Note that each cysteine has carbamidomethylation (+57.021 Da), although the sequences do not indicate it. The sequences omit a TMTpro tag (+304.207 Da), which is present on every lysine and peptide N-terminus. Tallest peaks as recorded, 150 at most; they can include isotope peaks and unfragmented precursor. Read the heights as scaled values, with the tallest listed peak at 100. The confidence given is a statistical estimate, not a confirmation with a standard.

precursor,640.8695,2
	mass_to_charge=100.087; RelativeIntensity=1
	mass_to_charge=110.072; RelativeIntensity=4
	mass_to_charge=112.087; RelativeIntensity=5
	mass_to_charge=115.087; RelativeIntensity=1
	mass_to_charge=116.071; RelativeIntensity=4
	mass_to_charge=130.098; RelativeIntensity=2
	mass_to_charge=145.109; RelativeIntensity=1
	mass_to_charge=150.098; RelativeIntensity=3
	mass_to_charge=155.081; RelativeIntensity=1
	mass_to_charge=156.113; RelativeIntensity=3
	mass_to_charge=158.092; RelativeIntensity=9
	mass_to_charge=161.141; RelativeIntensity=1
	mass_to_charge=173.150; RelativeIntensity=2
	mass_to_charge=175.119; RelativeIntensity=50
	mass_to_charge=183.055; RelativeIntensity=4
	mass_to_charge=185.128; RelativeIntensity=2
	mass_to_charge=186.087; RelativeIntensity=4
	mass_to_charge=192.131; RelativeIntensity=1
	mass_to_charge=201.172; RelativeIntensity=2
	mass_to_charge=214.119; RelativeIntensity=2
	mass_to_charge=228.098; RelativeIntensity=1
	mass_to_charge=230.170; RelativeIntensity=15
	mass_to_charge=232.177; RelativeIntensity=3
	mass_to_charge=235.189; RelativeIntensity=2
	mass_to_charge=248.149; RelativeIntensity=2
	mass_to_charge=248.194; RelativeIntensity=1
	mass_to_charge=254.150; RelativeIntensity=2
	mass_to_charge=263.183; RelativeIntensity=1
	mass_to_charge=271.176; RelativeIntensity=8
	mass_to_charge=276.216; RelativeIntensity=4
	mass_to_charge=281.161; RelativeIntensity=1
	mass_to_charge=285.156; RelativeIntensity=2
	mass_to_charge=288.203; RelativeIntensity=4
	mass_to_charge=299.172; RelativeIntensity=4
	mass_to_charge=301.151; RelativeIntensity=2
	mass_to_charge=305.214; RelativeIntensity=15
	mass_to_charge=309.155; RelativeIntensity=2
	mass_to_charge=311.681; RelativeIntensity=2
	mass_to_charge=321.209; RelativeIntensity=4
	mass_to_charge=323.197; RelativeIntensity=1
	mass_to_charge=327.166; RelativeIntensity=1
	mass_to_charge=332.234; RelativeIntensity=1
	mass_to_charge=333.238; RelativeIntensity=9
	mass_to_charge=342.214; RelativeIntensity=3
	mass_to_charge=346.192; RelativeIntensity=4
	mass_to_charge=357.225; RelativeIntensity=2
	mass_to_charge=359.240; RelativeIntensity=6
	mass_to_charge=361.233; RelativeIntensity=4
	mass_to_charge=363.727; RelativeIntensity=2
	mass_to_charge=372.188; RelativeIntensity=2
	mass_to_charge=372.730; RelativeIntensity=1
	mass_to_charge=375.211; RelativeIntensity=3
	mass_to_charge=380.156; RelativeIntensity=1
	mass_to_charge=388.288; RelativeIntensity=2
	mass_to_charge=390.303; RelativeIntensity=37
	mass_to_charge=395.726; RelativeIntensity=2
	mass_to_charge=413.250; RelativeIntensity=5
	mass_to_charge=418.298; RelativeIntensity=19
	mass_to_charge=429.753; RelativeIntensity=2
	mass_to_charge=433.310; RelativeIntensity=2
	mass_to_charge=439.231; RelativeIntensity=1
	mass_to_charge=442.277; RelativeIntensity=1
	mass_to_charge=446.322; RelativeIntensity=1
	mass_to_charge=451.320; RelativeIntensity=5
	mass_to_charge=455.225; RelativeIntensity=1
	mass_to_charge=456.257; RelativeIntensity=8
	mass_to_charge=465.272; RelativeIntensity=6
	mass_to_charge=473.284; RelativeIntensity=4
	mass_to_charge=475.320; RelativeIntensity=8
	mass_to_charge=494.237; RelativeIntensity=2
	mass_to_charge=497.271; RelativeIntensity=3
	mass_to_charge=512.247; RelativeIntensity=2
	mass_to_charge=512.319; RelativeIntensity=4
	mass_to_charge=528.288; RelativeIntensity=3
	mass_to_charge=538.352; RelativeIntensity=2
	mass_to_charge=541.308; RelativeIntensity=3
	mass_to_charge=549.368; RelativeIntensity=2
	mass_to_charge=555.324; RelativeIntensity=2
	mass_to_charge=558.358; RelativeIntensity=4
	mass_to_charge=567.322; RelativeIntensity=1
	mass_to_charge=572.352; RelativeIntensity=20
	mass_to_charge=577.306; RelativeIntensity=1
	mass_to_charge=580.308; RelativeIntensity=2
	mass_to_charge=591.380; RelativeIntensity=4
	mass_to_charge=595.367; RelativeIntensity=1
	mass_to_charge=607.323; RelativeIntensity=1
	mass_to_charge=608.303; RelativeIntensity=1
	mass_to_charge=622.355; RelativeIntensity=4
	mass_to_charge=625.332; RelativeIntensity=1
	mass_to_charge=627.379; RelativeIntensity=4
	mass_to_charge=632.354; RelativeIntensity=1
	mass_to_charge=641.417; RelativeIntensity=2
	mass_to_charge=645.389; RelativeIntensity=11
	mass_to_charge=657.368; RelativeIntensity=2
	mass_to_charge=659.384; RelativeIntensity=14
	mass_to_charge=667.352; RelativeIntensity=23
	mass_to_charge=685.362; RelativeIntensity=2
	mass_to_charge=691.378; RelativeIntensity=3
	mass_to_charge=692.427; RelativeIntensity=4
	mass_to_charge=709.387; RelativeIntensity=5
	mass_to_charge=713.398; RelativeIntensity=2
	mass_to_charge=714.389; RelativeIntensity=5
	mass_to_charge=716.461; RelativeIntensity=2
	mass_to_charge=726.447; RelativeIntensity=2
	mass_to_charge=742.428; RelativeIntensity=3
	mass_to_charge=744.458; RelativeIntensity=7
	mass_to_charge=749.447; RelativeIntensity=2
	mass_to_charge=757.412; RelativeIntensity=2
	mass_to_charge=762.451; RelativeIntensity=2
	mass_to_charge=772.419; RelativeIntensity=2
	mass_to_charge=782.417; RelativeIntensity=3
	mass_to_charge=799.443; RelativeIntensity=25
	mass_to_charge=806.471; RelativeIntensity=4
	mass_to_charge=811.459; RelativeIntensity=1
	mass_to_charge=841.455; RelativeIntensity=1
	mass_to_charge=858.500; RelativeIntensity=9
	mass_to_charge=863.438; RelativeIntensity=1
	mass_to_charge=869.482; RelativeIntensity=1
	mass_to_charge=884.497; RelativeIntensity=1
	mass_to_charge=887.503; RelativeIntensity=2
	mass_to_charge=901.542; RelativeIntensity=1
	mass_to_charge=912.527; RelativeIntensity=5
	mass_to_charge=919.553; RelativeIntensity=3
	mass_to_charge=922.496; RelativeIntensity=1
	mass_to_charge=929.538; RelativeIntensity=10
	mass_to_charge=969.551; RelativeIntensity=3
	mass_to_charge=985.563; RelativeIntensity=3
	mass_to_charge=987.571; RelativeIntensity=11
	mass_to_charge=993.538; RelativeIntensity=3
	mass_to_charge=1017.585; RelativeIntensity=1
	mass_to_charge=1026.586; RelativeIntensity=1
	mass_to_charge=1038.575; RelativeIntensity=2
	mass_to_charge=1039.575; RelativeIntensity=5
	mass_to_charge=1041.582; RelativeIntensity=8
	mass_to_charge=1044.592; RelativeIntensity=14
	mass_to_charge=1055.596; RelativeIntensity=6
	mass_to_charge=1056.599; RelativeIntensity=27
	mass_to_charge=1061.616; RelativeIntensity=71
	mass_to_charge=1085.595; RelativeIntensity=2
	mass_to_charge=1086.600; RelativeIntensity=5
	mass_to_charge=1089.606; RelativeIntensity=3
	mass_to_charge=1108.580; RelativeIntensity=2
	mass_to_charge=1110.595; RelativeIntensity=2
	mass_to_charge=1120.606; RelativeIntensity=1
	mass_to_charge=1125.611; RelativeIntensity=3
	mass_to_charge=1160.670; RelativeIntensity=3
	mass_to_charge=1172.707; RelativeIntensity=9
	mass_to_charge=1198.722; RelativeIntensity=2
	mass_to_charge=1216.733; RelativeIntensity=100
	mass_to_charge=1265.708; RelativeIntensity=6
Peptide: IGM(ox)SVNAIR
Conf.: 99%
Mods: oxidation on M3; Chemical formula: C48[13C]7H98N14[15N]2O16S; Calculated monoisotopic mass: 1279.7243 Da; Precursor mass error: +0.1 ppm; Cleavages seen: 8 of 8; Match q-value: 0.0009; From protein: Transcription elongation factor A protein 1 (TCEA1, P23193); Location: 46-54; Species: Homo sapiens; Observed mass: 1279.724 Da; Residues whose order the peaks leave open: none
Annotation: {"112.087": "Imm-R-17", "158.092": "y1-17", "175.119": "y1", "271.176": "y2-17", "285.156": "int. VNA", "288.203": "y2", "299.172": "int. NAI", "301.151": "int. SVN", "305.214": "intact tag", "342.214": "y3-17", "359.240": "y3", "372.188": "int. SVNA", "390.303": "a1", "418.298": "b1", "456.257": "y4-17", "473.284": "y4", "475.320": "b2", "555.324": "y5-17", "558.358": "b3-64", "572.352": "y5", "622.355": "b3", "632.354": "prec-17^2+", "645.389": "b4-64", "659.384": "y6", "691.378": "b4-18", "709.387": "b4", "744.458": "b5-64", "799.443": "y8-64", "858.500": "b6-64", "863.438": "y8", "922.496": "b6", "929.538": "b7-64", "993.538": "b7"}

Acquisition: Organism of origin: Homo sapiens. Digestion: trypsin.